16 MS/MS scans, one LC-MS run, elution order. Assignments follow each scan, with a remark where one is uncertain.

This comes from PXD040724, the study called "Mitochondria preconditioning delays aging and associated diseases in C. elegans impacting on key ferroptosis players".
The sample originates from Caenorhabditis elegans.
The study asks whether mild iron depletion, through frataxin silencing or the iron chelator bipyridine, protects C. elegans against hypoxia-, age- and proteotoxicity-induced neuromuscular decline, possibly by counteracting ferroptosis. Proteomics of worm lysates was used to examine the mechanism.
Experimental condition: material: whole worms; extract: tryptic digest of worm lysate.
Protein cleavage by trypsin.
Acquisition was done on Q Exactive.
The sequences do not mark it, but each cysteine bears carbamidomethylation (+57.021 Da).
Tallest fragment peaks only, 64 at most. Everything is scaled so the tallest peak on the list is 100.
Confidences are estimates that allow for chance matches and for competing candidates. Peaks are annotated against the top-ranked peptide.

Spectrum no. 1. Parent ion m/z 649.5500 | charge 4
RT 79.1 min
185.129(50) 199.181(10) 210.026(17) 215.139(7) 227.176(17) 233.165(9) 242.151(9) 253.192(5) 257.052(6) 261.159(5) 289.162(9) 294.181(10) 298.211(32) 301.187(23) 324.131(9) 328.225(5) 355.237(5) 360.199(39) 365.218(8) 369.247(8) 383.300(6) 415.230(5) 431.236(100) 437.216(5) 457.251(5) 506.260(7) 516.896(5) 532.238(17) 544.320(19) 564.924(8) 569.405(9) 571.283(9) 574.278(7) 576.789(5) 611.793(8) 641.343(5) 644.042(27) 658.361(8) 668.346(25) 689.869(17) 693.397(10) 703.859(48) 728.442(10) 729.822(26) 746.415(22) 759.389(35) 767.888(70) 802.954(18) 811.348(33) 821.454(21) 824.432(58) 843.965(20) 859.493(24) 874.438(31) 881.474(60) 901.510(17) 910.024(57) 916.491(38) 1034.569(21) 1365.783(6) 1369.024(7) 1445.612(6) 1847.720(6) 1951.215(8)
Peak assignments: y3 289.162, y4 360.199, y5 431.236, y6 544.320, y7 658.361, y9 874.438, b3 324.131, b4 437.216, b5 574.278, b12^2 729.822, b13^2 811.348, y7-NH3 641.343
Ranking: {"HADIHFDKDSEYYVDTNIAAGGR with an M+1 precursor": 0.99}

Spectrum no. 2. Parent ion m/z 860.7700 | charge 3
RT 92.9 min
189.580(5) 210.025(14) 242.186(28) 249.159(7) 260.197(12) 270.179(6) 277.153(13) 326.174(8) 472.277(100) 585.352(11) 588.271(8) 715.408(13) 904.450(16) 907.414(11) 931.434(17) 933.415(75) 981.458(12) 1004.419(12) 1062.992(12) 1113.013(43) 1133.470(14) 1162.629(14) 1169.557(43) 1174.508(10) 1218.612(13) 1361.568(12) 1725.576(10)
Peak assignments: y8 933.415, y10^2 588.271, y16^2 931.434, y19^2 1113.013, y20^2 1169.557, b2 242.186, b10 1162.629
Ranking: {"LKITYVDSELLENKPGMEEQSR with an M+1 precursor": 0.90}

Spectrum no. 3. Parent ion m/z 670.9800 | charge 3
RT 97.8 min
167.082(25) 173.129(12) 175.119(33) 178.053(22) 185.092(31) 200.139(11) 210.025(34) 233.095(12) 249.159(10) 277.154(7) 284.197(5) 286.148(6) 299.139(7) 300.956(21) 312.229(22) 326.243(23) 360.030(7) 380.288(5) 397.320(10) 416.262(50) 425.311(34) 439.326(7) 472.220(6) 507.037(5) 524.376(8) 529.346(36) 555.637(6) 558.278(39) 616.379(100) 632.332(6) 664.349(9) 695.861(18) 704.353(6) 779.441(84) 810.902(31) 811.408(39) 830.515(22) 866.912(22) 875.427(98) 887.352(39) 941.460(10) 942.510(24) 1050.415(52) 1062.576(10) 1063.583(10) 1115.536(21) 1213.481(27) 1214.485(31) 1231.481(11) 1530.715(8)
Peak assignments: y1 175.119, y3 416.262, y4 529.346, y5 616.379, y6 779.441, y7 942.510, y10^2 695.861, y12^2 810.902, y13^2 875.427, b9 1231.481, y2-NH3 286.148, y13-NH3^2 866.912, b7-H2O 887.352, b8-H2O 1050.415, b9-H2O 1213.481, a2 233.095, y12^2 isotope 811.408, b9-H2O isotope 1214.485
Ranking: {"EMETEREYYYSILQR with an M+1 precursor": 0.99}

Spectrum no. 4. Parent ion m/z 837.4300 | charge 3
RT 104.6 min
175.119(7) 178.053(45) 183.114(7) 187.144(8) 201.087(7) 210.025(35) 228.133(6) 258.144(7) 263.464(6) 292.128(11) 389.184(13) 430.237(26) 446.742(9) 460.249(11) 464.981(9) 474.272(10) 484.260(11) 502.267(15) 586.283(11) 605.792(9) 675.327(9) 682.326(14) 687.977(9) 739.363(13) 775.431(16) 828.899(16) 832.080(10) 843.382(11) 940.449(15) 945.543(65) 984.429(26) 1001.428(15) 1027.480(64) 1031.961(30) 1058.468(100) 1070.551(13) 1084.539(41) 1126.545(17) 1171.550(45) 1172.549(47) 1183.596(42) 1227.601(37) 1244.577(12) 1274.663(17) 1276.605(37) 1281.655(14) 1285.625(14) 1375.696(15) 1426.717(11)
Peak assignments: y7 940.449, y8 1027.480, y9 1126.545, y10 1227.601, b11 1084.539, b12 1183.596, y10-NH3^2 605.792, IGG internal 228.133
Ranking: {"YIGGHTDVIAGVVTVSSYDNWKK with an M+1 precursor": 0.90}

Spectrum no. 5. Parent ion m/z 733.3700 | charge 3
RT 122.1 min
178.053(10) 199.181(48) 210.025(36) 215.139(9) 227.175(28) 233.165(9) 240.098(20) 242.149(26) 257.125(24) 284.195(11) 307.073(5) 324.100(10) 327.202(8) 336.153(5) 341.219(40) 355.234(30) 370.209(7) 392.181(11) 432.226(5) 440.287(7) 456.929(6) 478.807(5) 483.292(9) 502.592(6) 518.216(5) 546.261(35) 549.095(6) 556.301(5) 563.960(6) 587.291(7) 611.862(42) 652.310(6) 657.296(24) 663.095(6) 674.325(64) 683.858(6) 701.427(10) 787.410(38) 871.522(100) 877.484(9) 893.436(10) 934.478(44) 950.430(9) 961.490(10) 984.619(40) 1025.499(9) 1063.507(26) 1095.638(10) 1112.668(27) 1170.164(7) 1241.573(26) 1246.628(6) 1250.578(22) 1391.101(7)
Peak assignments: y3 432.226, y4 546.261, y5 674.325, y6 787.410, y7 934.478, y8 1063.507, b7 877.484, y5-NH3 657.296, y9-H2O^2 587.291, y10-NH3^2 652.310, DYL internal 392.181
Ranking: {"IKDYLLMEQEFIQNQER with an M+1 precursor": 0.85}

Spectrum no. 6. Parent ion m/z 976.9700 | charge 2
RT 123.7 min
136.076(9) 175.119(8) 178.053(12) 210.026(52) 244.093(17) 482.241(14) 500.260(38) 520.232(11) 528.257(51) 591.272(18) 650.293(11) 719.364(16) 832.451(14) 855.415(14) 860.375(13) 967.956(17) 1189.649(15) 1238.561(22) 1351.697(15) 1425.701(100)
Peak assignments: y1 175.119, y4 520.232, y5 591.272, y6 719.364, y7 832.451, y11 1351.697, b2 244.093, b7-NH3 860.375, p-NH3^2 967.956, immonium Y 136.076
Ranking: {"NELDEYLNELKASEER with an M+1 precursor": 0.85}

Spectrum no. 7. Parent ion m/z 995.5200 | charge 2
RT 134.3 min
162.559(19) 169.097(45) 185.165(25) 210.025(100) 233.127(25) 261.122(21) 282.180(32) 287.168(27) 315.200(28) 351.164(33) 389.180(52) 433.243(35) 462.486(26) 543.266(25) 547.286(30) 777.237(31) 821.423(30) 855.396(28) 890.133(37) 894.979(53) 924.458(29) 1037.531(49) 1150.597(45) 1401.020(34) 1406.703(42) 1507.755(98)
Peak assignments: y4 433.243, y5 547.286, y8 924.458, y9 1037.531, y10 1150.597, y13 1406.703, y14 1507.755, y17^2 894.979, b4-H2O 351.164, b9-H2O 821.423, AP internal 169.097, PAL internal 282.180
Ranking: {"EAPALTGQALIDYVNSAQK with an M+1 precursor": 0.90}

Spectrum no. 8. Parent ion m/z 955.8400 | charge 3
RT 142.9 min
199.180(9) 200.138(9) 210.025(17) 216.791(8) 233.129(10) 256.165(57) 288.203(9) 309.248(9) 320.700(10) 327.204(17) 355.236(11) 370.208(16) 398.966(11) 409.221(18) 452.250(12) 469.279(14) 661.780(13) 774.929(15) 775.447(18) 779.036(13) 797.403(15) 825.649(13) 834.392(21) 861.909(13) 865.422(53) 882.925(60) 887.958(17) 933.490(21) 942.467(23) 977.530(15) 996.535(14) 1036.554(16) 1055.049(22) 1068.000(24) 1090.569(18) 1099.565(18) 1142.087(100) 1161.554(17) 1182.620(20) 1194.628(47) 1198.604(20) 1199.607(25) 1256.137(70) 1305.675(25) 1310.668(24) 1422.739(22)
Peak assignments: y3 409.221, y7 775.447, y9 1036.554, y11 1194.628, y13 1422.739, y17^2 933.490, y20^2 1055.049, y22^2 1142.087, y24^2 1256.137, y25^2 1305.675, b3 256.165, b4 355.236, b5-H2O 452.250
Ranking: {"AAIVN(deam)ISSTAASVEKIDGTFNGPLVAYR": 0.60, "AAIVNISSTAASVEKIDGTFNGPLVAYR with an M+1 precursor": 0.30}
Either deamidation, or the instrument picked a heavier isotope.

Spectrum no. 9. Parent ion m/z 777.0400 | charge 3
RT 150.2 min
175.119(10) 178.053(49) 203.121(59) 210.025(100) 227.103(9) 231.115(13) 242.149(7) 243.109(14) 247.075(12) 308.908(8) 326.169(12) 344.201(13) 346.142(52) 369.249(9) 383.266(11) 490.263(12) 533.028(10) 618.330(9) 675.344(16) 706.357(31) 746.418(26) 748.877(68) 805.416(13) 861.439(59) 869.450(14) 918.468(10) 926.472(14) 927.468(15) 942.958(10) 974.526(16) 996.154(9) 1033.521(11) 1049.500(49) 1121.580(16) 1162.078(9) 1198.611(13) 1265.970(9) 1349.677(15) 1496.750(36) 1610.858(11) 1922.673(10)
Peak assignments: y1 175.119, y4 490.263, y6 746.418, y7 861.439, y8 974.526, y9 1121.580, y10^2 618.330, y11 1349.677, y11^2 675.344, y12 1496.750, y12^2 748.877, y13^2 805.416, y14^2 869.450, y15^2 926.472, y17^2 1049.500, b2 231.115, b3 346.142, a2 203.121, QI internal 242.149, NQ internal 243.109, MD internal 247.075
Ranking: {"VMDMNQIFNNFLDQKEVSR with an M+1 precursor": 0.99}

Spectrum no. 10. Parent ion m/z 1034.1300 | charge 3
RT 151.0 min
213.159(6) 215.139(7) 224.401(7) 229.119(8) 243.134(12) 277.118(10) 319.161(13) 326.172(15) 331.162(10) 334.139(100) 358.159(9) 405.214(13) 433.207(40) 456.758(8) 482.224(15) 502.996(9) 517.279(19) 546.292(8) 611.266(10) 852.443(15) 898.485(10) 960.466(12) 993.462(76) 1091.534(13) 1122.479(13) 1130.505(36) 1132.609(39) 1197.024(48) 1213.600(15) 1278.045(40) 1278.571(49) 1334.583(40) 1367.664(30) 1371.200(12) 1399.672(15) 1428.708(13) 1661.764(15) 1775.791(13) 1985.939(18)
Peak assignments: none made
Ranking: unknown

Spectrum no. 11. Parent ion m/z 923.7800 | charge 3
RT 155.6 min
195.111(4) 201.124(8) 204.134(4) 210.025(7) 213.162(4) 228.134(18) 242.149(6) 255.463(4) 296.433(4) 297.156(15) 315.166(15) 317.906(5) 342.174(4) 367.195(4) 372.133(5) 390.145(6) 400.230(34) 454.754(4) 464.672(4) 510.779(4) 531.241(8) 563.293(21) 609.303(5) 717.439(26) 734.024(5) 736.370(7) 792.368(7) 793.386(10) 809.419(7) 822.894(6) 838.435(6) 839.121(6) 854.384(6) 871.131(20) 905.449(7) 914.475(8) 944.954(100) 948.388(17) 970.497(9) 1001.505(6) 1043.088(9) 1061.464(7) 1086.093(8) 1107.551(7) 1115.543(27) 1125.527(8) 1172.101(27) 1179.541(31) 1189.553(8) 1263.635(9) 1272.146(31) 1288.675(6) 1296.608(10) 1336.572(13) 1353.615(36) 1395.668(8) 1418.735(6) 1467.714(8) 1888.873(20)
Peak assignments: y4 400.230, y5 563.293, y7 792.368, y8 905.449, y10 1125.527, y12 1296.608, y13 1353.615, b3 390.145, b8 948.388, b9 1061.464, b10 1189.553, y13-NH3 1336.572, b3-H2O 372.133, LGG internal 228.134
Ranking: {"CTQVCLDAIQILGGNGYINDYPAGR with an M+1 precursor": 0.90}

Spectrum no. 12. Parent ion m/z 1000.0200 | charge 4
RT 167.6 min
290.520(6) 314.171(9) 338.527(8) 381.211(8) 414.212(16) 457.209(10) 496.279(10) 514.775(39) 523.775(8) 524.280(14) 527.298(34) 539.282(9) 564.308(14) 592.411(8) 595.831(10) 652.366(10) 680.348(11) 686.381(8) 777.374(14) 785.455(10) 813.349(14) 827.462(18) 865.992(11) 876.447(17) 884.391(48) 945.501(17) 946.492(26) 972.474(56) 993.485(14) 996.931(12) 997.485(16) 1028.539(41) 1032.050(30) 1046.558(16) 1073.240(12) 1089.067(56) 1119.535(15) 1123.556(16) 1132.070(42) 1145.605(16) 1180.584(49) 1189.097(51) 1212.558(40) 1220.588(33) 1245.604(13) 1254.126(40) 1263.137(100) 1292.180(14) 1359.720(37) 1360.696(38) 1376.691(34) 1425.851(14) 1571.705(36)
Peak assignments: y4 496.279, y6 652.366, y11^2 595.831, y16^2 865.992, y21^2 1132.070, y22^2 1189.097, y25^2 1376.691, b8 945.501, b9 1046.558, b9^2 523.775, b10 1145.605, b12 1359.720, b12^2 680.348, y21-NH3^2 1123.556, y22-NH3^2 1180.584, y23-NH3^2 1254.126, b9-H2O 1028.539, b9-H2O^2 514.775, b10-H2O^2 564.308, VVD internal 314.171, b9^2 isotope 524.280
Ranking: {"LVNKFDEVTVVDIFNSNDSENLSLIGRPDLGVTFTK with an M+1 precursor": 0.85}

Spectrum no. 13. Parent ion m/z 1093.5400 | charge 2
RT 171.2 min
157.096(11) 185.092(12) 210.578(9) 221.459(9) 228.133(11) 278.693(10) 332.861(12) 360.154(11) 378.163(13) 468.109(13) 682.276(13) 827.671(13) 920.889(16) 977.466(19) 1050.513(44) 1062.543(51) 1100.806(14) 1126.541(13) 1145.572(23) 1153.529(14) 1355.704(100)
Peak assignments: y8 977.466, y10 1145.572, y12 1355.704
Ranking: {"NNKYFYPLPAQIIDGM(ox)ER with an M+1 precursor": 0.40, "NN(deam)KYFYPLPAQIIDGM(ox)ER": 0.10, "N(deam)NKYFYPLPAQIIDGM(ox)ER": 0.10}
Either deamidation, or the instrument picked a heavier isotope.

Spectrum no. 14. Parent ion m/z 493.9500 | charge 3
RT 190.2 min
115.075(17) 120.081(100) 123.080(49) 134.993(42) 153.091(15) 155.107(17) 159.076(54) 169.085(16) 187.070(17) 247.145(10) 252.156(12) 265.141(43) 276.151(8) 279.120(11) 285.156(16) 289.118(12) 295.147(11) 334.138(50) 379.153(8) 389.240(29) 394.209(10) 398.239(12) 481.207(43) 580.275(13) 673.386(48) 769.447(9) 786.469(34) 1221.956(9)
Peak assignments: y2 276.151, y3 389.240, y6 673.386, y7 786.469, b2 187.070, b3 334.138, b4 481.207, b5 580.275, y7-NH3 769.447, a2 159.076, FV internal 247.145, ING internal 285.156, FFV internal 394.209, IING internal 398.239, immonium F 120.081
Ranking: {"DAFFVIINGILEK with an M+1 precursor": 0.99}

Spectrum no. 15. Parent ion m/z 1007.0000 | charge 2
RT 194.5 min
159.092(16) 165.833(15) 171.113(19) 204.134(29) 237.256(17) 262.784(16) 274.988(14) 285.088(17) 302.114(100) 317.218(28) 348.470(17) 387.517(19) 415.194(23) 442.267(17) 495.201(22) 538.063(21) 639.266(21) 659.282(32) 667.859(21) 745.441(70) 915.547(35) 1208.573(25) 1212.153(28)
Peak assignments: y2 204.134, y3 317.218, y7 745.441, y9 915.547, b2 302.114, b3 415.194, GL internal 171.113, immonium W 159.092
Ranking: {"WDIYEDFQGLTLDVIGK with an M+1 precursor": 0.80, "WDIYEDFQ(deam)GLTLDVIGK": 0.10}
Either deamidation, or the instrument picked a heavier isotope.

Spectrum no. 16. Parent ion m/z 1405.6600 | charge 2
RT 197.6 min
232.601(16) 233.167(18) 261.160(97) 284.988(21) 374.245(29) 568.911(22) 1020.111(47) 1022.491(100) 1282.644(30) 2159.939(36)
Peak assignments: y8 1022.491, y10 1282.644, b2 261.160, b3 374.245, a2 233.167
Ranking: {"FLIYNGDVDMACQFLGDQWFLEK with an M+1 precursor": 0.40, "FLIYN(deam)GDVDMACQFLGDQWFLEK": 0.15}
Either deamidation, or the instrument picked a heavier isotope.